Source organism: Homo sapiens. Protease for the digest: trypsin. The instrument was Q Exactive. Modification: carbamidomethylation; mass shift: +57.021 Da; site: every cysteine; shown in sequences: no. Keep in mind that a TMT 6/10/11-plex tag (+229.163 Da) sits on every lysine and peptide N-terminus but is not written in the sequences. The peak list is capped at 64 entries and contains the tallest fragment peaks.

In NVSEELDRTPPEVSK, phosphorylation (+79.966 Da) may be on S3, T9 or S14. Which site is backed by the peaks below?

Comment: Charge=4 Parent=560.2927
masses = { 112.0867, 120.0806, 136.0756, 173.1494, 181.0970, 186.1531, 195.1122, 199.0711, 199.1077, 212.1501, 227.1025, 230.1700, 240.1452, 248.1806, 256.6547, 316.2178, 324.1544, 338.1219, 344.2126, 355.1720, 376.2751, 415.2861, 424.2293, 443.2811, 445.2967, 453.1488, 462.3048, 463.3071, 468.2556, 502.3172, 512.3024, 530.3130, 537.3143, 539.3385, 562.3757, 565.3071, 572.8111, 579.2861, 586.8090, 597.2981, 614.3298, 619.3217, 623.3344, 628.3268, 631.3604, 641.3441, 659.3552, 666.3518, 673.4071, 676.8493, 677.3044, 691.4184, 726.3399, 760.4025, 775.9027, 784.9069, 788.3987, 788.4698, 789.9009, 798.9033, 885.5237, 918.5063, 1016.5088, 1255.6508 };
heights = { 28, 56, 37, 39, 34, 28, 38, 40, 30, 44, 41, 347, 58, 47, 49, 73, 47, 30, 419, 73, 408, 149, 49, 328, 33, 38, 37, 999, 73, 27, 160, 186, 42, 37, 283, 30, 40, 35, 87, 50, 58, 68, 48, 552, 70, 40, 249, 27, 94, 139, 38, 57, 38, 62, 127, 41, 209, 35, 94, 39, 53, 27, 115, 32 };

The modification is placed on T9, which gives NVSEELDRT[Phospho]PPEVSK. T9 accounts for y2 at 463.3071, y3 at 562.3757 and y4 at 691.4184, which S14 cannot do. What is seen for b3 at 530.3130, b4 at 659.3552 and b5 at 788.3987 fits T9 and does not fit S3.

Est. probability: 99%
Fragment ions: 376.28 is y1 +K, 463.31 is y2 +S, 562.38 is y3 +V, 691.42 is y4 +E, 788.47 is y5 +P, 885.52 is y6 +P, 344.21 is b1 +N, 443.28 is b2 +V, 530.31 is b3 +S, 659.36 is b4 +E, 788.40 is b5 +E, 1016.51 is b7 +LD, 586.81 is b8²⁺ +R, 445.30 is y2-H2O, 673.41 is y4-H2O, 512.30 is b3-H2O, 641.34 is b4-H2O, 1255.65 is b9-H3PO4, 628.33 is b9-H3PO4²⁺, 676.85 is b10-H3PO4²⁺, 789.90 is b12-H3PO4²⁺, 316.22 is a1, 415.29 is a2, 502.32 is a3, 631.36 is a4, 760.40 is a5, 195.11 is int PP, 199.11 is int PE-CO, 227.10 is int PE, 324.15 is int PPE, 338.12 is int RT[Phospho], 453.15 is int DRT[Phospho], 112.09 is immonium R-NH3, 230.17 is whole tag